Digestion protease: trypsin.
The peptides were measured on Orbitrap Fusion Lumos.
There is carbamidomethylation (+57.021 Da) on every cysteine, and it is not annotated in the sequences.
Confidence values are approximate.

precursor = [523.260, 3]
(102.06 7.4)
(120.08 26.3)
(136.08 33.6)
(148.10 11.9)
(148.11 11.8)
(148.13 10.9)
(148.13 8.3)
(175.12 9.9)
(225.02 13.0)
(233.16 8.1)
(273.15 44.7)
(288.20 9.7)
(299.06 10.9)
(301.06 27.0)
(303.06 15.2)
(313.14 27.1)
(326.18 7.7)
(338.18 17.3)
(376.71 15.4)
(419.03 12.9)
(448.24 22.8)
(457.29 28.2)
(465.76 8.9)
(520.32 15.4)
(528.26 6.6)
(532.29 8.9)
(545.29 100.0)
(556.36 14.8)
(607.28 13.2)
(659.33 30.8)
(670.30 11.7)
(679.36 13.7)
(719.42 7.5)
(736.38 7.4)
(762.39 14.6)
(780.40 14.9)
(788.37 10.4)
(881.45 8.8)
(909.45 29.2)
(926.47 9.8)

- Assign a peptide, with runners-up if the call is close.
  1) FLRDFTENPCLR - high

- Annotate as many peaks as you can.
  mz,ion
545.29,y4
273.15,y4++
659.33,y5
909.45,b7
120.08,imm. F
448.24,y3
780.40,b6
762.39,b6-H2O
679.36,b5
788.37,y6
175.12,y1
288.20,y2
532.29,b4
881.45,a7
233.16,a2
102.06,imm. E
528.26,y4-NH3

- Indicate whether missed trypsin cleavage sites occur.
  The enzyme failed to cut after R3, giving a count of 1.

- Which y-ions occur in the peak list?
  y1, y2, y3, y4, y5 and y6.